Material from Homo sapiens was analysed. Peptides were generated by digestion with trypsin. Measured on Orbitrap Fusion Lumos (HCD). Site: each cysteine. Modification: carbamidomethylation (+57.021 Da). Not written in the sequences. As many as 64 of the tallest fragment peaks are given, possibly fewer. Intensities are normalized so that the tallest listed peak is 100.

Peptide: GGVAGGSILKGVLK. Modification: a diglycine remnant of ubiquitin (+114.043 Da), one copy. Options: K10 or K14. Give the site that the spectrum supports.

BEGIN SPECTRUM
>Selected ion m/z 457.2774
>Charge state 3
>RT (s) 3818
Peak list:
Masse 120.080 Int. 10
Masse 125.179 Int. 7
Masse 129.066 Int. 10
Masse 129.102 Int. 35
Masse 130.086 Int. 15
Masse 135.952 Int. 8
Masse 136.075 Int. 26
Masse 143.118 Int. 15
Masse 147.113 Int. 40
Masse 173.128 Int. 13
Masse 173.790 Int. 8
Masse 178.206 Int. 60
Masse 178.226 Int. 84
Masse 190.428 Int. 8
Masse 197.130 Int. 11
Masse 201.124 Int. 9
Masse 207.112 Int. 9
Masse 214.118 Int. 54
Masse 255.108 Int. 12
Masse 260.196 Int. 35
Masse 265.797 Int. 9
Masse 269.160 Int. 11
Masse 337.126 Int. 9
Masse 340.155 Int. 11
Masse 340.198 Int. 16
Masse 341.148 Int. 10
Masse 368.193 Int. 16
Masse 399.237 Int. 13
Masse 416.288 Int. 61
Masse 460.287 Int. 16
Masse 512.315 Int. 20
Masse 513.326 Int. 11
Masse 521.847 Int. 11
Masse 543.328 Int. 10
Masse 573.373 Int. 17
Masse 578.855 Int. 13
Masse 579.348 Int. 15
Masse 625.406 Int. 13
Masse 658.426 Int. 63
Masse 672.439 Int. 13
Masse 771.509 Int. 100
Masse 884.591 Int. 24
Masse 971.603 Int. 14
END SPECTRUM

The modified residue is K10: GGVAGGSILK[GG]GVLK. The ions y1 at 147.113, y2 at 260.196 and y4 at 416.288 fit K10 and not K14.

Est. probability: 0.99
Fragment matches:
129.07 → internal AG
129.10 → y1-H2O
130.09 → y1-NH3
147.11 → y1
173.13 → internal SI-CO
201.12 → internal SI
214.12 → b3
260.20 → y2
399.24 → internal K[GG]GV
416.29 → y4
512.32 → internal LK[GG]GV
578.86 → y11(2+)
658.43 → y5
771.51 → y6
884.59 → y7